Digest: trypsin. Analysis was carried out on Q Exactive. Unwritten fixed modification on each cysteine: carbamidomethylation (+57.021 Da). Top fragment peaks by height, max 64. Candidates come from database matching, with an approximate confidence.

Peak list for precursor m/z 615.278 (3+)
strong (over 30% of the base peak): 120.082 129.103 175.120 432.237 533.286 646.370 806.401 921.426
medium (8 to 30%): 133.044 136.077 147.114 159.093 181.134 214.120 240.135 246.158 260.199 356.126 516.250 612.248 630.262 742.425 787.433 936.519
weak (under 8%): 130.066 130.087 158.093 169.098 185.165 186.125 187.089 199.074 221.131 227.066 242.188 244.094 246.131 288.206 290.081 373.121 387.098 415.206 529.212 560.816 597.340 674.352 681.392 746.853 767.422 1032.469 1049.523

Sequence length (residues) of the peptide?
It contains 14 residues.

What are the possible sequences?
* EKCETFQDCLTWAR (confidence 0.99)

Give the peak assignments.
y1 175.120, y2 246.158, y3 432.237, y4 533.286, y5 646.370, y6 806.401, y7 921.426, y1-NH3 158.093, y3-NH3 415.206, y8-NH3 1032.469, b2-H2O 240.135, b4-H2O 529.212, b5-H2O 630.262, internal QD 244.094, internal CE 290.081, F immonium 120.082, C(cam) immonium 133.044, W immonium 159.093

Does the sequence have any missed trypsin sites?
1 left uncut: after K2.

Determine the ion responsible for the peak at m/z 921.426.
At m/z 921.426: y7, corresponding to the last 7 residues (DCLTWAR), charge 1+.